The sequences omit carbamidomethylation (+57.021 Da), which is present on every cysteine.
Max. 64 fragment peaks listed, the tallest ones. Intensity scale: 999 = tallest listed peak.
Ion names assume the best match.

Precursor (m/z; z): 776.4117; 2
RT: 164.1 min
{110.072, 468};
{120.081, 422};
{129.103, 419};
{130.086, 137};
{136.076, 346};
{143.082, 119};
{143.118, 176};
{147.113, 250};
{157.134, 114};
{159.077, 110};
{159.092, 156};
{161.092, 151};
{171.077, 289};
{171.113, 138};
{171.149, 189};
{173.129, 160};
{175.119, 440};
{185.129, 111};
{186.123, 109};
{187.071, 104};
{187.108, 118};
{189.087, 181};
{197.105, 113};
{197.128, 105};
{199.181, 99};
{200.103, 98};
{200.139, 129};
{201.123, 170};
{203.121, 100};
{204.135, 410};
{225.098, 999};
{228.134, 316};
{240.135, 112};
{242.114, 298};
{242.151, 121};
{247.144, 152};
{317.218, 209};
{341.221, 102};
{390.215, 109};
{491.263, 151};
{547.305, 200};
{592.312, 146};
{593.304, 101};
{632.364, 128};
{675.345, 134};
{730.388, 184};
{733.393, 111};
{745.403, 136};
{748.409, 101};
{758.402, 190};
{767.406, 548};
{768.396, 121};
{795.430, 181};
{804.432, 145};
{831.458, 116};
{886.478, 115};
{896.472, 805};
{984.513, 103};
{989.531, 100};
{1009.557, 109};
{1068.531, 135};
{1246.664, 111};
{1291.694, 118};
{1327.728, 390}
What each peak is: no assignments
Rank 1: no peptide assigned
Observed mass: 1550.809 Da

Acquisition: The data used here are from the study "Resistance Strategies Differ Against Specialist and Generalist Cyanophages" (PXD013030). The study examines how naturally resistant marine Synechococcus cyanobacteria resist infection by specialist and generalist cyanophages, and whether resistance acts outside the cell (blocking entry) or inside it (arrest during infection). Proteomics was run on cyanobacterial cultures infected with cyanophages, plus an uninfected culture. Sample conditions: organism: Synechococcus; treatment: cyanophage infection. Proteins were cut into peptides with trypsin. These are HCD spectra acquired on Q Exactive.